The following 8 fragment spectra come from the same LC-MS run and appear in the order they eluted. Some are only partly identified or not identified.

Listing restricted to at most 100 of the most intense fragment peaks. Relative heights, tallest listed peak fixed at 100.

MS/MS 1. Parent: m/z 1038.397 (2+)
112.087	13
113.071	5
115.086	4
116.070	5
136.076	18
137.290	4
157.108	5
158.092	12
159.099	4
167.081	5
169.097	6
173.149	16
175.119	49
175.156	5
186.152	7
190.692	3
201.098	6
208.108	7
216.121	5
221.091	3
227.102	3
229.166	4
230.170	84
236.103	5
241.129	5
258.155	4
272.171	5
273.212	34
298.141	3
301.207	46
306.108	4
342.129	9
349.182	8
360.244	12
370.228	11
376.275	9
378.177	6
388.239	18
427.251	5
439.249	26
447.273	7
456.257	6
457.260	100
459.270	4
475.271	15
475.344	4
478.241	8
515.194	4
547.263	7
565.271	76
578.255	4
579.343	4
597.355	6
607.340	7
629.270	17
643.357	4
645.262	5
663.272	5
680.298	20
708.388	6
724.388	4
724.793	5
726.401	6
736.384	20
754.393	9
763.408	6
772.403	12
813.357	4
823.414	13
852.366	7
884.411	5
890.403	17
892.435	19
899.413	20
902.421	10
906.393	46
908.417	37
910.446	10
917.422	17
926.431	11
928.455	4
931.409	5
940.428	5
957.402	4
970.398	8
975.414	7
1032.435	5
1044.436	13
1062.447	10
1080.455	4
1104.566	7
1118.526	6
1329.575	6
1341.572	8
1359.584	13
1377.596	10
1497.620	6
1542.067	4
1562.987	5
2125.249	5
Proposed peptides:
- [TMT6plex]-ASSPAES[Phospho]S[Phospho]PEDSGYM[Oxidation]R (probable, 95%)
Calculated monoisotopic mass: 2074.7795 Da
Matched intensity: 53%
Annotation: 457.260: b3-H2O; 230.170: whole tag; 565.271: y5-CH4SO; 175.119: y1; 906.393: y8-CH4SO; 301.207: b1; 273.212: a1; 680.298: y6-CH4SO; 388.239: b2; 136.076: immonium Y; 629.270: y5; 475.271: b3; 112.087: immonium R-NH3; 158.092: y1-NH3; 772.403: b6; 360.244: a2; 370.228: b2-H2O; 342.129: internal PED; 754.393: b6-H2O; 478.241: y4-CH4SO; 970.398: y8; 447.273: a3; 157.108: y1-H2O; 258.155: y2-CH4SO; 643.357: b5; 298.141: internal PAE

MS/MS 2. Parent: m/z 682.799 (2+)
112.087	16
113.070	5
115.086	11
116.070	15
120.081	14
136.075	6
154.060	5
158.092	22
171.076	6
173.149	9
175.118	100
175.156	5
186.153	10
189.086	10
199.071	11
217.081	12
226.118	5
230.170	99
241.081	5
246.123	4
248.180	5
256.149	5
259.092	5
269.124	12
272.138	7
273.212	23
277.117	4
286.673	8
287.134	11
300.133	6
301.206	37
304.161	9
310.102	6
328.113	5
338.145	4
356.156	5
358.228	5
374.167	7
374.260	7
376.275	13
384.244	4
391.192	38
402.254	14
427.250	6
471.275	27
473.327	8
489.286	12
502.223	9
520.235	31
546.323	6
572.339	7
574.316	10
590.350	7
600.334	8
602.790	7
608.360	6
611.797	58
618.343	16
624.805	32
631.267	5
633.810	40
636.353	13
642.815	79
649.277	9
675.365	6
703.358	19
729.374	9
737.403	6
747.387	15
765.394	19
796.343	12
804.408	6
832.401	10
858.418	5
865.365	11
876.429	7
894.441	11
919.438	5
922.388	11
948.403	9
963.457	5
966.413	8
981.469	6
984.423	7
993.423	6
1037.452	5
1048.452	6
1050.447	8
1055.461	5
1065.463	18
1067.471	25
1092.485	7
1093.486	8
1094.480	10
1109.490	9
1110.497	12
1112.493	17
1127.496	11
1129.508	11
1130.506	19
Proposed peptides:
- [TMT6plex]-ATS[Phospho]FEESER (confident, 99%)
Calculated monoisotopic mass: 1363.5860 Da
Matched intensity: 44%
Annotation: 175.118: y1; 230.170: whole tag; 633.810: parent-H3PO4(2+); 391.192: y3; 301.206: b1; 520.235: y4; 471.275: b3-H3PO4; 273.212: a1; 158.092: y1-NH3; 618.343: b4-H3PO4; 112.087: immonium R-NH3; 747.387: b5-H3PO4; 402.254: b2; 120.081: immonium F; 796.343: y6; 865.365: y7-H3PO4; 287.134: y2-NH3; 304.161: y2; 502.223: y4-H2O; 649.277: y5; 966.413: y8-H3PO4; 374.260: a2; 374.167: y3-NH3; 876.429: b6-H3PO4; 631.267: y5-H2O; 963.457: b7-H3PO4; 384.244: b2-H2O

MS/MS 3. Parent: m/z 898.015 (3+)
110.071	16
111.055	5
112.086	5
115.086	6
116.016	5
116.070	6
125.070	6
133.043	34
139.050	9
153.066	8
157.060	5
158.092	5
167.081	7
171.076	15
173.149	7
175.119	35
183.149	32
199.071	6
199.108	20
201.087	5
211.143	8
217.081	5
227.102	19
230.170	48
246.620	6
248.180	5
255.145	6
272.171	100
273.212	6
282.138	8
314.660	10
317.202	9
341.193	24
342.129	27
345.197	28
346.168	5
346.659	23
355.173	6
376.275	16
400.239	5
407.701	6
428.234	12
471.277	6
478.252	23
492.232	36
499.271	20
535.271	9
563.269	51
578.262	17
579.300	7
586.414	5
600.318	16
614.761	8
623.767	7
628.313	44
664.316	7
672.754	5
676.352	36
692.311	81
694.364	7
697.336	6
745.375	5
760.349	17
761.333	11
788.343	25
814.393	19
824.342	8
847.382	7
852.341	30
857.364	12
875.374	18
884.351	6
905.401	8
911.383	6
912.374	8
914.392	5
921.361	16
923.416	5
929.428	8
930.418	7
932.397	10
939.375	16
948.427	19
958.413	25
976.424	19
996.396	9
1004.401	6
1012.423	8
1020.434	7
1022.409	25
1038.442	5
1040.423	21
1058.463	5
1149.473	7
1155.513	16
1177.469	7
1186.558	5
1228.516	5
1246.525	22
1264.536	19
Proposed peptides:
- [TMT6plex]-DM[Oxidation]AEC[Carbamidomethyl]STPLPEDC[Carbamidomethyl]S[Phospho]PTHS[Phospho]PR (possible, 50%)
- [TMT6plex]-DM[Oxidation]AEC[Carbamidomethyl]ST[Phospho]PLPEDC[Carbamidomethyl]SPTHS[Phospho]PR (possible, 45%)
Annotation for the leading candidate: 272.171: y2; 692.311: b4; 563.269: b3; 230.170: whole tag; 628.313: b4-CH4SO; 492.232: b2; 676.352: y6-H3PO4; 175.119: y1; 133.043: immonium C(cam); 852.341: b5; 345.197: b1; 342.129: internal PED; 1022.409: b7-H2O; 788.343: b5-CH4SO; 341.193: y3-H3PO4; 478.252: y4-H3PO4; 1040.423: b7; 499.271: b3-CH4SO; 976.424: b7-CH4SO; 875.374: b6-CH4SO; 110.071: immonium H; 939.375: b6; 921.361: b6-H2O; 428.234: b2-CH4SO; 317.202: a1; 535.271: a3; 1012.423: a7; 824.342: a5; 579.300: y5-H3PO4; 664.316: a4; 255.145: y2-NH3; 911.383: a6; 112.086: immonium R-NH3; 1186.558: b9-CH4SO; 158.092: y1-NH3; 672.754: y11-H3PO4(2+)

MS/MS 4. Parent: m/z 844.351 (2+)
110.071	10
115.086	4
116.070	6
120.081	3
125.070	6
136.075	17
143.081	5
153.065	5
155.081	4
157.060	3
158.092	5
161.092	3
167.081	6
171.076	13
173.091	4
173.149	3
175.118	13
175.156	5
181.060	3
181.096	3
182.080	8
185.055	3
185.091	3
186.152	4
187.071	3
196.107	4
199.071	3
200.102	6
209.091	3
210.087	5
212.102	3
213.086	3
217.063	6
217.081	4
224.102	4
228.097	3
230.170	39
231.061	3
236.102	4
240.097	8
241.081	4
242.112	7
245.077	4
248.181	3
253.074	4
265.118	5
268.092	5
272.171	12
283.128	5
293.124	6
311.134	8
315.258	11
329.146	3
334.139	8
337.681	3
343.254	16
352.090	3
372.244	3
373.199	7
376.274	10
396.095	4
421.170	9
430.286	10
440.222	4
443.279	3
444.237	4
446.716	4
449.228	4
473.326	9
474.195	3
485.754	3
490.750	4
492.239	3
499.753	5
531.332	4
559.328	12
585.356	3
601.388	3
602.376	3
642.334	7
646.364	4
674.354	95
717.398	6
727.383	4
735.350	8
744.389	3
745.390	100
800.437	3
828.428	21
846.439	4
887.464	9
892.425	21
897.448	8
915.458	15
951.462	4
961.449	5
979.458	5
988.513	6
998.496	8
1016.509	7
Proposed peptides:
- [TMT6plex]-ISEDAM[Oxidation]STAS[Phospho]STY (possible, 40%)
- [TMT6plex]-ISEDAM[Oxidation]STASS[Phospho]TY (unlikely, 30%)
- [TMT6plex]-ISEDAM[Oxidation]ST[Phospho]ASSTY (unlikely, 20%)
- [TMT6plex]-ISEDAM[Oxidation]STASST[Phospho]Y (unlikely, 5%)
Annotation for the leading candidate: 745.390: b5; 674.354: b4; 230.170: whole tag; 892.425: b6; 828.428: b6-CH4SO; 136.075: immonium Y; 343.254: b1; 915.458: b7-CH4SO; 559.328: b3; 315.258: a1; 430.286: b2; 182.080: y1; 1016.509: b8-CH4SO; 717.398: a5; 283.128: y2; 979.458: b7; 265.118: y2-H2O; 961.449: b7-H2O; 727.383: b5-H2O; 951.462: a7; 531.332: a3

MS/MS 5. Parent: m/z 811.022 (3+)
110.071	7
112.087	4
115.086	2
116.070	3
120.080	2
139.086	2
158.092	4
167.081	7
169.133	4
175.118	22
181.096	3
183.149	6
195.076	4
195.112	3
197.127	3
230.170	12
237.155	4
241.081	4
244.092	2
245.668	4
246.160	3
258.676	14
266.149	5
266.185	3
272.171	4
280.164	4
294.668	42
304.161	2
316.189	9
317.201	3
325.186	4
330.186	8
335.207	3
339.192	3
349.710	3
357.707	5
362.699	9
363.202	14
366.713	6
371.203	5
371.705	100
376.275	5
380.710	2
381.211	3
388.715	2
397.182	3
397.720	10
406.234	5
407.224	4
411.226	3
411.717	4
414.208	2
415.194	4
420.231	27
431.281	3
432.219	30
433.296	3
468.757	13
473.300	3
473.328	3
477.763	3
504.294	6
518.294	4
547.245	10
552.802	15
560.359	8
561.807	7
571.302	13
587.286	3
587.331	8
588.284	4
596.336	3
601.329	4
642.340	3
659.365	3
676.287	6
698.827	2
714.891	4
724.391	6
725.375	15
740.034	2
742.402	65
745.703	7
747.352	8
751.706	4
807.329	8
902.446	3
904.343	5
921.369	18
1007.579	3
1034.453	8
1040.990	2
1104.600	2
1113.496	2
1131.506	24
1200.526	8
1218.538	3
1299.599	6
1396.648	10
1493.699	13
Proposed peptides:
- [TMT6plex]-SRDAT[Phospho]PPVS[Phospho]PINMEDQER (confident, 99%)
Calculated monoisotopic mass: 2430.0491 Da
Matched intensity: 63%
Annotation: 371.705: b5-H3PO4(2+); 742.402: b5-H3PO4; 294.668: b3(2+); 432.219: y3; 420.231: b6-H3PO4(2+); 1131.506: y9; 175.118: y1; 921.369: y7; 1493.699: y13-H3PO4; 571.302: b3-NH3; 468.757: b7-H3PO4(2+); 230.170: whole tag; 547.245: y4; 1396.648: y12-H3PO4; 330.186: b4(2+); 1034.453: y8; 747.352: y13-H3PO4(2+); 807.329: y6; 1200.526: y10-H3PO4; 1299.599: y11-H3PO4; 676.287: y5; 904.343: y7-NH3; 158.092: y1-NH3; 112.087: immonium R-NH3; 237.155: b2(2+); 415.194: y3-NH3; 518.294: b8-H3PO4(2+); 169.133: internal PV-CO; 325.186: internal PIN; 659.365: b4; 317.201: b1; 473.300: b2; 197.127: internal PV; 642.340: b4-NH3; 195.112: internal PP; 244.092: internal DQ; 414.208: y3-H2O; 698.827: y12-H3PO4(2+); 1113.496: y9-H2O; 304.161: y2

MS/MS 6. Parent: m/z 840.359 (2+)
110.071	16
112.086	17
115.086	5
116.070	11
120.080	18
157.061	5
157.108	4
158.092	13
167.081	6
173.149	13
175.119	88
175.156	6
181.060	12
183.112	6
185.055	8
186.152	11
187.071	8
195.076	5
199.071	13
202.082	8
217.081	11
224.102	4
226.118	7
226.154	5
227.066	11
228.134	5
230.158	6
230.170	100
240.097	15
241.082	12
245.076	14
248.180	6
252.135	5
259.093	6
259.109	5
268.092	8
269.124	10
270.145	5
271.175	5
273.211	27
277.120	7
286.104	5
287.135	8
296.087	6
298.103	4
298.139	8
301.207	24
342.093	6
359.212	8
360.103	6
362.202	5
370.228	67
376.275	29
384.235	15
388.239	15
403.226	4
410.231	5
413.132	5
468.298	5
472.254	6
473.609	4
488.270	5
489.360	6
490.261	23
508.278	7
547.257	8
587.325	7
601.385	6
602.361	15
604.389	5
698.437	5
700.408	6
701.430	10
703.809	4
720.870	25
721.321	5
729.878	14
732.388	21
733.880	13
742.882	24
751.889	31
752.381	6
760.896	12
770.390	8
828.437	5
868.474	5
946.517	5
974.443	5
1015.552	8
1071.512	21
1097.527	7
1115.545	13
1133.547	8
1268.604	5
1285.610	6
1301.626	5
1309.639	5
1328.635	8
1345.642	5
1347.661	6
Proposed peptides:
- [TMT6plex]-AS[Phospho]PTS[Phospho]DIESVER (unlikely, 35%)
- [TMT6plex]-ASPT[Phospho]S[Phospho]DIESVER (unlikely, 30%)
- [TMT6plex]-AS[Phospho]PT[Phospho]SDIESVER (unlikely, 25%)
Annotation for the leading candidate: 230.170: whole tag; 175.119: y1; 370.228: b2-H3PO4; 273.211: a1; 301.207: b1; 490.261: y4; 732.388: y6; 112.086: immonium R-NH3; 158.092: y1-NH3; 287.135: y2-NH3; 472.254: y4-H2O; 157.108: y1-H2O; 403.226: y3

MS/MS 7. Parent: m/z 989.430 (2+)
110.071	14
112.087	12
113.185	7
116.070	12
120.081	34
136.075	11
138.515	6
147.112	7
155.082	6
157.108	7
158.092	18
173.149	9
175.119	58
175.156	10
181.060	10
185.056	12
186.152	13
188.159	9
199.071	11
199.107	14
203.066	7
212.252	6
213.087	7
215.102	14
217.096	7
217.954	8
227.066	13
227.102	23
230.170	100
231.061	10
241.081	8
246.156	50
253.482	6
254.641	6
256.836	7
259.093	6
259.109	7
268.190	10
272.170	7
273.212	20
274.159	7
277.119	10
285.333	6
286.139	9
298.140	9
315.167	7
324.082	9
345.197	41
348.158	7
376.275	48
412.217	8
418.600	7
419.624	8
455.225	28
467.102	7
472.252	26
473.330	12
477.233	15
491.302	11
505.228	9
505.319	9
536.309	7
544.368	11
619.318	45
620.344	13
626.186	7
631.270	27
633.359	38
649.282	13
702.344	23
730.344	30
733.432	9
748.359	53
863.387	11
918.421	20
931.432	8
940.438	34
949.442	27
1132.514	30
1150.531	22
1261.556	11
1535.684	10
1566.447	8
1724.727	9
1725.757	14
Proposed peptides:
- [TMT6plex]-DC[Carbamidomethyl]GS[Phospho]VSTVDEFPEAR (confident, 99%)
Calculated monoisotopic mass: 1976.8390 Da
Matched intensity: 56%
Annotation: 230.170: whole tag; 175.119: y1; 748.359: y6; 246.156: y2; 619.318: y5; 345.197: b1; 120.081: immonium F; 940.438: parent-H3PO4(2+); 1132.514: b9-H3PO4; 730.344: b5-H3PO4; 455.225: y4-NH3; 631.270: b4-H3PO4; 472.252: y4; 227.102: internal PE; 1150.531: y10; 918.421: b7-H3PO4; 158.092: y1-NH3; 477.233: a2; 215.102: internal VD; 199.107: internal PE-CO; 112.087: immonium R-NH3; 1261.556: b10-H3PO4; 863.387: y7; 1535.684: y14-H3PO4; 277.119: internal EF; 298.140: internal PEA; 505.228: b2; 157.108: y1-H2O; 259.109: internal EF-H2O

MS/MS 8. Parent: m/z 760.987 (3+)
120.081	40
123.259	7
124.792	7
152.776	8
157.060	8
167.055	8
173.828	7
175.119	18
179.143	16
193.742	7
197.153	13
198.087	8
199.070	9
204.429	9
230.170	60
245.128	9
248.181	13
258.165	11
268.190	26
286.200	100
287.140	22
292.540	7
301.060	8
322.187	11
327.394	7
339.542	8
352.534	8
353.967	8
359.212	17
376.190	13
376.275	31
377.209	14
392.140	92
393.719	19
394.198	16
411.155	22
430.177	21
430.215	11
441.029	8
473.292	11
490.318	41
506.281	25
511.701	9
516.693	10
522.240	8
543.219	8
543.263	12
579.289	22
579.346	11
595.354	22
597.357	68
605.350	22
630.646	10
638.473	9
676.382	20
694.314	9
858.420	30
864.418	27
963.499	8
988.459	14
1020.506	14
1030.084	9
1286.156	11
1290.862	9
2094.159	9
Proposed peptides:
- [TMT6plex]-DM[Oxidation]DDGS[Phospho]DSLGVGLDQEFR (possible, 60%)
- [TMT6plex]-DM[Oxidation]DDGSDS[Phospho]LGVGLDQEFR (unlikely, 25%)
Annotation for the leading candidate: 230.170: whole tag; 120.081: immonium F; 864.418: y7; 579.289: y4; 175.119: y1; 1020.506: y9; 543.263: b3-CH4SO; 322.187: y2; 694.314: y5

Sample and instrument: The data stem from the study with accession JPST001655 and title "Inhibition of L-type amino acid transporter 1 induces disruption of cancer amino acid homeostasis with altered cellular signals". The sample material stems from Homo sapiens. Phosphoproteomics of three human biliary tract cancer cell lines treated briefly with the LAT1 inhibitor JPH203 versus untreated controls. Cells were treated for 15 or 30 minutes to find immediate phosphorylation signaling changes. The sample: material: biliary tract cancer cells; strain: KKU-100; time: 15 min; extract: Fe(III)-IMAC phosphopeptide enrichment. Digestion was done with trypsin. Mass spectrometer used: Q Exactive.